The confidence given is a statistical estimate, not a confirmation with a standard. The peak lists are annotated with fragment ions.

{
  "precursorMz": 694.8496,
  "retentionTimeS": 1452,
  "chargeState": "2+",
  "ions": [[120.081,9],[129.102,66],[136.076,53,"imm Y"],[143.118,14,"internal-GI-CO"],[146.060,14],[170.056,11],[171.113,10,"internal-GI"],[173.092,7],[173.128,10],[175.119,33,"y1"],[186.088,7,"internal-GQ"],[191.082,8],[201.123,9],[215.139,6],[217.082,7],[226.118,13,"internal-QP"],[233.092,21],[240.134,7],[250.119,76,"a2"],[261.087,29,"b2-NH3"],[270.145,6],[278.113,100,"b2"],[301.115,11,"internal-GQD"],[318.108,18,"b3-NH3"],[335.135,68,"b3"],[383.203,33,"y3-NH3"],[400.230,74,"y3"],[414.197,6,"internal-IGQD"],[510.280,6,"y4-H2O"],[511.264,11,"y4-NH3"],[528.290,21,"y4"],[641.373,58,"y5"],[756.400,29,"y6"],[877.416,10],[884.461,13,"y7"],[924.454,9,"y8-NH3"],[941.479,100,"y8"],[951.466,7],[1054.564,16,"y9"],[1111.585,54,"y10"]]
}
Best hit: NYGIGQDIQPQR
Est. probability: 99%
Modifications: none
Calculated monoisotopic mass: 1387.6844 Da
Backbone bonds with an ion: 9 of 11
Order not fixed by the main ion series: N1-Y2, P10-Q11

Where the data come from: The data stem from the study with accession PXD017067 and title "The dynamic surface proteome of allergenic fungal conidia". Conditions of this sample: organism: Alternaria alternata; material: resting conidia. Enzyme used for proteolysis: trypsin. Tandem mass spectra were obtained on Q Exactive.